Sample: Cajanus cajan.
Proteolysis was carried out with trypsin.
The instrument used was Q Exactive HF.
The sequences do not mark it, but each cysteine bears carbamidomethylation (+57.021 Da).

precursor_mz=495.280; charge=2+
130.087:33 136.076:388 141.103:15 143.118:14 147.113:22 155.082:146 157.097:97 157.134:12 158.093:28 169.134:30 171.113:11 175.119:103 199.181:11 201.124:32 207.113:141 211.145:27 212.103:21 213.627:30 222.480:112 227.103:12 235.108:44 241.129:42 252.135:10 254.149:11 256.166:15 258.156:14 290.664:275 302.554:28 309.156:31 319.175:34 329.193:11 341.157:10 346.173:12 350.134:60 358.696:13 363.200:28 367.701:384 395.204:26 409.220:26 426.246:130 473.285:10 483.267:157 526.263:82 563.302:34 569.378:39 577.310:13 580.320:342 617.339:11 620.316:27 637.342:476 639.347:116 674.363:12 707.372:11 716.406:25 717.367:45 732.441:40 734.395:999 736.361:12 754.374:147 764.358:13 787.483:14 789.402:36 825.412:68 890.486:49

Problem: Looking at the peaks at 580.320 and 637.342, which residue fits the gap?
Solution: gap=57.022; residue=glycine (G); residue mass=57.021

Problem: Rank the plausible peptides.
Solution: {"VGVPGPGPGPR": "99%"}

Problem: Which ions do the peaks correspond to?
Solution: internal PG at 155.082, b2 at 157.097, y1-NH3 at 158.093, y1 at 175.119, internal GPG at 212.103, internal PGP at 252.135, internal GVP at 254.149, b3 at 256.166, y6²⁺ at 290.664, internal PGPG at 309.156, y7²⁺ at 319.175, y3 at 329.193, y8²⁺ at 367.701, y4-NH3 at 409.220, y4 at 426.246, y5 at 483.267, y6 at 580.320, y7-NH3 at 620.316, y7 at 637.342, y8-NH3 at 717.367, y8 at 734.395, y10 at 890.486
Probable second peptide in the scan: TRYPVVVR (2+), giving b2 at 258.156, y5 at 569.378, b5 at 617.339, b6 at 716.406, y6 at 732.441